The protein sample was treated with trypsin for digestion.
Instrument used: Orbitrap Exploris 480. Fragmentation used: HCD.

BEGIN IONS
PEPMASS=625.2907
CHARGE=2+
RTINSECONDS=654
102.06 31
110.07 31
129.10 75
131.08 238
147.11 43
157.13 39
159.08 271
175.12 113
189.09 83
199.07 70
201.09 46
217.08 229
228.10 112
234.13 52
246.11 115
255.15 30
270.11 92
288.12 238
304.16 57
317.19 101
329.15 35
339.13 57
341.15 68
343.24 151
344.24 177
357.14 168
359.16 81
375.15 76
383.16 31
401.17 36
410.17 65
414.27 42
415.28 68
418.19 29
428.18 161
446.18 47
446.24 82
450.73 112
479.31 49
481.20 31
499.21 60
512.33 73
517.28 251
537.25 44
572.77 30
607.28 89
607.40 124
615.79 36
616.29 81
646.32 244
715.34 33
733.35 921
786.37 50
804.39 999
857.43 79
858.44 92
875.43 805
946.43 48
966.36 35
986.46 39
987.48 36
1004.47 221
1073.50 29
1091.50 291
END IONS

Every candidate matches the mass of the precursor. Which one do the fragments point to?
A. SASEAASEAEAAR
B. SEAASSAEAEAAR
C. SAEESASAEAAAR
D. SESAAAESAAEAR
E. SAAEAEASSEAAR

SASEAASEAEAAR, labeled A. b and y ion matches: 13 for A, 10 for B, 6 for C, 9 for D and 6 for E.

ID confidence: high, 99%
Marked peaks: 102.06 Imm-E, 131.08 a2, 159.08 b2, 175.12 y1, 189.09 internal-SE-CO, 199.07 internal-SE-H2O, 201.09 internal-EA, 217.08 internal-SE, 228.10 b3-H2O, 246.11 b3, 270.11 internal-ASE-H2O, 288.12 internal-ASE, 317.19 y3, 357.14 b4-H2O, 359.16 internal-ASEA, 375.15 b4, 401.17 internal-EAEA, 428.18 b5-H2O, 446.24 y4, 499.21 b6-H2O, 517.28 y5, 537.25 y11-H2O(2+), 572.77 y12-H2O(2+), 616.29 prec-H2O(2+), 646.32 y6, 715.34 y7-H2O, 733.35 y7, 786.37 y8-H2O, 804.39 y8, 875.43 y9, 986.46 y10-H2O, 1004.47 y10, 1073.50 y11-H2O, 1091.50 y11